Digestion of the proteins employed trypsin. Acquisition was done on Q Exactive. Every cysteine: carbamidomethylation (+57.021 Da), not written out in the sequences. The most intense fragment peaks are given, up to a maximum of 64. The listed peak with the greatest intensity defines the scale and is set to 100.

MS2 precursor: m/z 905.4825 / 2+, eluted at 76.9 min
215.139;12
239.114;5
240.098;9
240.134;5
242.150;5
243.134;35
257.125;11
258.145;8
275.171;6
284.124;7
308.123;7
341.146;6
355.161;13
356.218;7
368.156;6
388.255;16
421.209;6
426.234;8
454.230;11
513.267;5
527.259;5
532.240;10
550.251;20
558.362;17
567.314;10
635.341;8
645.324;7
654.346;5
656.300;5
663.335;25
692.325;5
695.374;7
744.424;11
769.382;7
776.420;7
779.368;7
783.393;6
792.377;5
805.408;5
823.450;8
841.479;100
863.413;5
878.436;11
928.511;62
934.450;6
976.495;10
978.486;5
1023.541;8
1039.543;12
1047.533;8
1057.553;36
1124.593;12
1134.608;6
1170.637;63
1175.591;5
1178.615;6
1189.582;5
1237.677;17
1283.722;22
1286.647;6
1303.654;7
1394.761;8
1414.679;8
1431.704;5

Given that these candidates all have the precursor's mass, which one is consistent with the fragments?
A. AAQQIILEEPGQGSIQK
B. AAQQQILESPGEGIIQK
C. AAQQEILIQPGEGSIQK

The peptide is AAQQQILESPGEGIIQK (B). Series b and y, matched ions: 2 for A, 10 for B and 2 for C.

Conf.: 90%
Fragment ions: y8 841.479, y11 1170.637, y9 928.511, y10 1057.553, int. LE 243.134, y12 1283.722, y5 558.362, y3 388.255, int. LE-28 215.139, y10-18 1039.543, y7 744.424, int. QQ 257.125, int. PGEGI 454.230, int. PGEGII 567.314, y2-17 258.145, y13-17 1394.761, int. ILE 356.218, int. PGE 284.124, int. PGEG 341.146, y2 275.171, int. QI 242.150, b5 527.259